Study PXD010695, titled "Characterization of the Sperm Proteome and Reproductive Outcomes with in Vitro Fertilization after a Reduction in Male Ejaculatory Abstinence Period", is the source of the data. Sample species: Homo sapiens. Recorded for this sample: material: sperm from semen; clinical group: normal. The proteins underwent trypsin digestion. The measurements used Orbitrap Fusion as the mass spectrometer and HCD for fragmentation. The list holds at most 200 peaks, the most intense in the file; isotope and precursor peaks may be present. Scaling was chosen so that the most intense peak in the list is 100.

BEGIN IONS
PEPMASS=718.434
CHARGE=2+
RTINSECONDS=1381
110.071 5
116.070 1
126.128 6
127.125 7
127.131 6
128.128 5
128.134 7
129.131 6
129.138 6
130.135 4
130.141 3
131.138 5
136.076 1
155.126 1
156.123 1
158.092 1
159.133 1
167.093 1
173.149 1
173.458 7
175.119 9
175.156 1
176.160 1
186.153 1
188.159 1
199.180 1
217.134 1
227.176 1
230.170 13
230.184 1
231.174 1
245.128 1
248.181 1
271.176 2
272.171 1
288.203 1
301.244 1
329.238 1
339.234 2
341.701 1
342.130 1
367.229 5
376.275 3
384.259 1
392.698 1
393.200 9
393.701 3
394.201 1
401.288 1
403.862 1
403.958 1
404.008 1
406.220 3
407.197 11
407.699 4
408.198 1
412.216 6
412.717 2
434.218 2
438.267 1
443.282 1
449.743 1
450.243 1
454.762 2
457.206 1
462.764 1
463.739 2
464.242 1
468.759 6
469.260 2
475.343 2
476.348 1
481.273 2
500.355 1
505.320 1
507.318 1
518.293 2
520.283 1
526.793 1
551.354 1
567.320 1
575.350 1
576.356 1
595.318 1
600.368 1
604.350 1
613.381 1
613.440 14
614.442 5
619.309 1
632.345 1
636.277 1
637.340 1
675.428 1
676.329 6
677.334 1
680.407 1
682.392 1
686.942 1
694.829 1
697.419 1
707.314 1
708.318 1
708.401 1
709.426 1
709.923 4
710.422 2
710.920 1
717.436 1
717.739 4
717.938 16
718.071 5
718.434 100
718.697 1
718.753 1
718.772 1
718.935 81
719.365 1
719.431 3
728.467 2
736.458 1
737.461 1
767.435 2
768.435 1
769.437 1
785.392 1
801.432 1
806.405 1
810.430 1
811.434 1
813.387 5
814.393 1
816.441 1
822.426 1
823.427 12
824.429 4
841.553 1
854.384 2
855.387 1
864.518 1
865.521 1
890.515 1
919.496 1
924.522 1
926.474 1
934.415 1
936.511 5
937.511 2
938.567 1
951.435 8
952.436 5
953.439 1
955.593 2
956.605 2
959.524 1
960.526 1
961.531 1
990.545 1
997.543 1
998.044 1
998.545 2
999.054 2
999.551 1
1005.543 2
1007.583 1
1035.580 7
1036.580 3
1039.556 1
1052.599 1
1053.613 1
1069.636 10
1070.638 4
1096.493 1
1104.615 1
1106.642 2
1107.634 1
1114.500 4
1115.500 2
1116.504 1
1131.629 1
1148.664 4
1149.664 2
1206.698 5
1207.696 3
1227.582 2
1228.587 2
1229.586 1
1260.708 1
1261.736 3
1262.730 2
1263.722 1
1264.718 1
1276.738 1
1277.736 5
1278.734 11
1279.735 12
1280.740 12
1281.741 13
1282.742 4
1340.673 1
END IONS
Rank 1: [TMT6plex]-HNNLDLVIIR
Confidence in the match: firm
Modified residues: a TMT 6/10/11-plex tag on the N-terminus | Molecular formula: C61[13C]4H111N18[15N]O17 | Calculated mass: 1434.8510 Da | Intensity explained: 48% | Cleavages seen: 9 of 9 | Protein match: Isocitrate dehydrogenase [NAD] subunit beta, mitochondrial (IDH3B, O43837) | Organism: Homo sapiens | Observed mass: 1434.853 Da | Order taken from the database: none
Peaks accounted for:
175.12 → y1
288.20 → y2
401.29 → y3
500.36 → y4
613.44 → y5
728.47 → y6
841.55 → y7
955.59 → y8
1069.64 → y9
367.23 → b1
481.27 → b2
595.32 → b3
708.40 → b4
823.43 → b5
412.22 → b5 2+
936.51 → b6
468.76 → b6 2+
1035.58 → b7
518.29 → b7 2+
1148.66 → b8
1261.74 → b9
158.09 → y1-NH3
271.18 → y2-NH3
384.26 → y3-NH3
938.57 → y8-NH3
806.41 → b5-NH3
1131.63 → b8-NH3
339.23 → a1
567.32 → a3
680.41 → a4
1007.58 → a7
709.43 → prec-H2O 2+
709.92 → prec-NH3 2+
718.43 → prec 2+
199.18 → internal II-CO
227.18 → internal II
457.21 → internal NNLD
110.07 → H immonium
230.17 → intact tag
126.13 → reporter ion
127.13 → reporter ion
127.13 → reporter ion
128.13 → reporter ion
128.13 → reporter ion
129.13 → reporter ion
129.14 → reporter ion
130.14 → reporter ion
130.14 → reporter ion
131.14 → reporter ion
231.17 → intact tag M+1
412.72 → b5 2+ M+1
469.26 → b6 2+ M+1
614.44 → y5 M+1
710.42 → prec-NH3 2+ M+1
710.92 → prec-NH3 2+ M+2
824.43 → b5 M+1
937.51 → b6 M+1
956.61 → y8 M+1
1036.58 → b7 M+1
1070.64 → y9 M+1
1149.66 → b8 M+1
1262.73 → b9 M+1